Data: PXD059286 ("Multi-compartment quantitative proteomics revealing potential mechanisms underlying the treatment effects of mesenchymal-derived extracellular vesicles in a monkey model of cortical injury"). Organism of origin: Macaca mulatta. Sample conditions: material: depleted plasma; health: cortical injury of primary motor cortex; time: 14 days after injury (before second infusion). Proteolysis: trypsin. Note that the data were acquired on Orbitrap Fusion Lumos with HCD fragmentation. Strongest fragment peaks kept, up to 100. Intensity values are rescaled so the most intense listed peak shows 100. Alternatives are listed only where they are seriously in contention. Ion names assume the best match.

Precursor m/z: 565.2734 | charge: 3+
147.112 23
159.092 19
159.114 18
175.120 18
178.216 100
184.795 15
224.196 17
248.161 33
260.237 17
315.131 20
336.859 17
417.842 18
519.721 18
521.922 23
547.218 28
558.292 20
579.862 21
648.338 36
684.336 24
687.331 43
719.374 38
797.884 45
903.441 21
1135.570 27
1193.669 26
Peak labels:
- 147.11: y1
- 159.09: W immonium
- 248.16: y2
- 558.29: b5
- 648.34: y5
- 687.33: b6
- 719.37: y6
Proposed peptides:
1) KVSDQESSNADWVTK, probability 0.90
Theoretical neutral mass: 1692.7955 Da
Error: +1.7 ppm
Matched intensity: 31%
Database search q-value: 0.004
Peptide ends: one end was not made by the enzyme
Order not fixed by the main ion series: K1-Q5, S7-N9, D11-V13